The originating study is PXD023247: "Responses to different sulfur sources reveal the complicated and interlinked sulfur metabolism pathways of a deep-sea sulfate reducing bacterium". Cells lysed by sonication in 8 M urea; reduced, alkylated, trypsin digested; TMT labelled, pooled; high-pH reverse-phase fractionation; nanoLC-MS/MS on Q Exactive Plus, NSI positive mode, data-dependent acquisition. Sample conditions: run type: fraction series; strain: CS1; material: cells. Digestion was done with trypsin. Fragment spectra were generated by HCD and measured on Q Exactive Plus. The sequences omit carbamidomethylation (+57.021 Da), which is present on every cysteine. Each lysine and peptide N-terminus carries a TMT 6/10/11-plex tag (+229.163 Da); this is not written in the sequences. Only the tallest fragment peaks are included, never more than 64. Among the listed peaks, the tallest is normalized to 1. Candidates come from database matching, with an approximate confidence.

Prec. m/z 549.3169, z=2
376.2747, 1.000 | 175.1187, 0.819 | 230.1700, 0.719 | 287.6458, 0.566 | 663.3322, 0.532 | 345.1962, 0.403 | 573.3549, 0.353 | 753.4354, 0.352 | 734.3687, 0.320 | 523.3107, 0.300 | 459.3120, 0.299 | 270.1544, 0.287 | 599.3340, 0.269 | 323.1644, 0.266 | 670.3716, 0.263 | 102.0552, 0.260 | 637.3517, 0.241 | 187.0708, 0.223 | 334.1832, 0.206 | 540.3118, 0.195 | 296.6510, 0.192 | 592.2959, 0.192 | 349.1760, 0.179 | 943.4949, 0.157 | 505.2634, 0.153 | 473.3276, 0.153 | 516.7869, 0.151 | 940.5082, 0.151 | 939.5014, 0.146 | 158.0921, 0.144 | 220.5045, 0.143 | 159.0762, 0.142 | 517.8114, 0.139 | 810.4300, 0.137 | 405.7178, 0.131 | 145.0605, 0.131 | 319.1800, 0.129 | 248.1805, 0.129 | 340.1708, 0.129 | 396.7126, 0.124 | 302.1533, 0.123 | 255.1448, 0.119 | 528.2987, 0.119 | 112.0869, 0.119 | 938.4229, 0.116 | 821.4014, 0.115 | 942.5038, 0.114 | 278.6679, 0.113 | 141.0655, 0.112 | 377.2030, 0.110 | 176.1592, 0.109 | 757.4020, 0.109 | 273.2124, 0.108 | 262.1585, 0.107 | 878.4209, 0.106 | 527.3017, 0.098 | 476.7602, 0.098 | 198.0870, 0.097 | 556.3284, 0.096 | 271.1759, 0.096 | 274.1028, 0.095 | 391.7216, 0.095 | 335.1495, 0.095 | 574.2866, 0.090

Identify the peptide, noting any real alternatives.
{"DHGGTLLR": "95%"}

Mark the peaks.
| m/z | ion |
|---|---|
| 175.1187 | y1 +R |
| 753.4354 | y7 |
| 345.1962 | b1 +D |
| 349.1760 | b5(2+) |
| 810.4300 | b6 +L |
| 405.7178 | b6(2+) |
| 158.0921 | y1-NH3 |
| 271.1759 | y2-NH3 |
| 340.1708 | b5-H2O(2+) |
| 396.7126 | b6-H2O(2+) |
| 540.3118 | precursor-H2O(2+) |
| 112.0869 | immonium R-NH3 |
| 230.1700 | tag ion |
Further peaks fit a co-eluting peptide: M[Oxidation]QSAASGENM[Oxidation]K (3+, m/z 548.61): y1 376.2747, b2 505.2634, y2 523.3107, b3 592.2959, y3 637.3517, b4 663.3322, b5 734.3687, b6 821.4014, b7 878.4209